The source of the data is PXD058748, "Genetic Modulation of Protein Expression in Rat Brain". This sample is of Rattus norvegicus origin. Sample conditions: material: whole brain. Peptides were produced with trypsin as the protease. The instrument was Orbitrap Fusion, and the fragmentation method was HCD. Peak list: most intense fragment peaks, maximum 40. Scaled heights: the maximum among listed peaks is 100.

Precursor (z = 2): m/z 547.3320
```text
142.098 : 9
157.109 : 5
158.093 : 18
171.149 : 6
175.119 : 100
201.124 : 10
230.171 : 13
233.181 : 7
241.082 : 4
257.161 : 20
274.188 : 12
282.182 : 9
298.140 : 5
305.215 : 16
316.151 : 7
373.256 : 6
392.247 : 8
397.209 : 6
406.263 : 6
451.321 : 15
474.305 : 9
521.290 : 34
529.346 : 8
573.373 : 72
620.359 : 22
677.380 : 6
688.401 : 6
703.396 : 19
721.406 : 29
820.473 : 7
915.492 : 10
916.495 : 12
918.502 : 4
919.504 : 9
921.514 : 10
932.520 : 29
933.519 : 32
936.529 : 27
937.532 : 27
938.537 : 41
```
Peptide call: (+304.21)-TDVTVVR (confidence 99%)
Modifications: a TMTpro tag on the N-terminus
Precursor mass error: +2.8 ppm
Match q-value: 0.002
Precursor neutral mass: 1092.649 Da
Residues whose order the peaks leave open: none
Peak annotations:
```text
142.098 : 9 ?
157.109 : 5 y1-18
158.093 : 18 y1-17
171.149 : 6 ?
175.119 : 100 y1
201.124 : 10 internal VT
230.171 : 13 ?
233.181 : 7 ?
241.082 : 4 ?
257.161 : 20 y2-17
274.188 : 12 y2
282.182 : 9 ?
298.140 : 5 internal DVT-18
305.215 : 16 intact tag
316.151 : 7 internal DVT
373.256 : 6 y3
392.247 : 8 ?
397.209 : 6 ?
406.263 : 6 b1
451.321 : 15 ?
474.305 : 9 y4
521.290 : 34 b2
529.346 : 8 ?
573.373 : 72 y5
620.359 : 22 b3
677.380 : 6 ?
688.401 : 6 y6
703.396 : 19 b4-18
721.406 : 29 b4
820.473 : 7 b5
915.492 : 10 ?
916.495 : 12 ?
918.502 : 4 ?
919.504 : 9 ?
921.514 : 10 ?
932.520 : 29 ?
933.519 : 32 ?
936.529 : 27 ?
937.532 : 27 ?
938.537 : 41 ?
```